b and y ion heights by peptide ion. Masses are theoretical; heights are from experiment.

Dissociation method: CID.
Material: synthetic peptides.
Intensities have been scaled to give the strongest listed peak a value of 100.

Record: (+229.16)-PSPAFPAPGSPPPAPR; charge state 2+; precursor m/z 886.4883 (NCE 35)
[272.172, 1] y2|[414.255, 23] b2|[440.262, 3] y4|[473.759, 1] y10 2+|[511.308, 1] b3|[537.314, 4] y5|[582.345, 25] b4|[634.367, 34] y6|[721.399, 3] y7|[729.413, 51] b5
[778.421, 3] y8|[826.466, 5] b6|[875.473, 13] y9|[897.503, 16] b7|[946.510, 6] y10|[994.556, 1] b8|[1043.563, 100] y11|[1051.577, 3] b9|[1138.609, 30] b10|[1190.632, 18] y12
[1235.662, 1] b11|[1261.669, 5] y13|[1358.722, 46] y14|[1445.754, 6] y15|[1500.805, 4] b14|[1597.858, 3] b15

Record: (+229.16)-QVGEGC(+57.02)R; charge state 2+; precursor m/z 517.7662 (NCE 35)
[175.119, 19] y1|[335.150, 3] y2|[358.229, 50] b1|[392.171, 74] y3|[457.297, 42] b2|[578.235, 33] y5|[643.361, 100] b4|[677.304, 43] y6|[700.383, 24] b5|[860.413, 31] b6

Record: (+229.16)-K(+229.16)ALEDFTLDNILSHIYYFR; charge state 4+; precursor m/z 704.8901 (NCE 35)
[322.187, 2] y2|[329.736, 3] b2 2+|[386.278, 3] b3 2+|[449.732, 15] y6 2+|[450.800, 7] b4 2+|[485.251, 7] y3|[493.248, 8] y7 2+|[508.313, 27] b5 2+|[549.790, 13] y8 2+|[581.847, 10] b6 2+
[587.428, 1] b1|[606.332, 3] y9 2+|[632.371, 25] b7 2+|[648.314, 35] y4|[663.354, 19] y10 2+|[686.054, 15] b14 3+|[688.913, 14] b8 2+|[720.867, 1] y11 2+|[723.749, 10] b15 3+|[746.427, 31] b9 2+
[761.398, 22] y5|[771.549, 1] b3|[778.103, 11] b16 3+|[803.448, 100] b10 2+|[827.933, 1] y13 2+|[832.458, 7] b17 3+|[859.990, 49] b11 2+|[881.481, 5] b18 3+|[898.457, 14] y6|[900.592, 3] b4
[901.467, 7] y14 2+|[916.532, 20] b12 2+|[958.981, 2] y15 2+|[960.048, 15] b13 2+|[985.489, 26] y7|[1015.619, 2] b5|[1023.502, 1] y16 2+|[1080.044, 2] y17 2+|[1098.573, 13] y8

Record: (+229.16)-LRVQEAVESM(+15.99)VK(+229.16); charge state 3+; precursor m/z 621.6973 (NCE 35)
[376.276, 67] y1|[428.266, 33] b5 2+|[463.785, 33] b6 2+|[475.344, 67] y2|[499.355, 17] b2|[513.319, 67] b7 2+|[577.840, 100] b8 2+|[694.874, 67] b10 2+|[709.412, 50] y4|[744.408, 50] b11 2+
[838.454, 17] y5|[855.525, 50] b5